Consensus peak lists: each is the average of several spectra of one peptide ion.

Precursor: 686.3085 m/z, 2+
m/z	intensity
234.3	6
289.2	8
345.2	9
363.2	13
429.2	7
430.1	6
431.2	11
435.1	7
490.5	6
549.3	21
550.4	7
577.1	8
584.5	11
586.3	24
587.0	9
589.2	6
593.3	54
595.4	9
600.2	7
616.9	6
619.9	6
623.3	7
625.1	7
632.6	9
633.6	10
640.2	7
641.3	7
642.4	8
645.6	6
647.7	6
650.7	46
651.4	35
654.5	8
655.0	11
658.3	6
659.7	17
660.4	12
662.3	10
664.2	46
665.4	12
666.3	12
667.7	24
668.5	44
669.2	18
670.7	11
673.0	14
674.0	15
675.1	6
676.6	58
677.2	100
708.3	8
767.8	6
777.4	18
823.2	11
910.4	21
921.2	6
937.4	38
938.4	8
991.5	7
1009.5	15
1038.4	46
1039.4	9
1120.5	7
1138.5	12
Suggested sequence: DAFTC[+57.0215]LDSVESK
Confidence: high
Share of listed intensity explained: 46%
Bond coverage: 9 of 11
Taxon: Schizosaccharomyces pombe
Order not fixed by the main ion series: D1-A2, S11-K12
Peak labels: 234.3 (y2 +SK), 363.2 (y3 +E), 549.3 (y5 +SV), 664.2 (y6 +D), 777.4 (y7 +L), 937.4 (y8 +C[+57.0215]), 1038.4 (y9 +T), 593.3 (y10++ +F), 435.1 (b4), 708.3 (b6 +C[+57.0215]L), 823.2 (b7 +D), 910.4 (b8 +S), 1009.5 (b9 +V), 1138.5 (b10 +E), 345.2 (y3-H2O), 619.9 (y11-H2O++), 991.5 (b9-H2O), 1120.5 (b10-H2O), 677.2 (p-H2O++), 550.4 (y5 isotope), 938.4 (y8 isotope), 1039.4 (y9 isotope)

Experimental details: The sample was sourced from Schizosaccharomyces pombe. MS/MS fragmentation: CID. Fragments were measured at unit resolution, so match them within 0.5 m/z.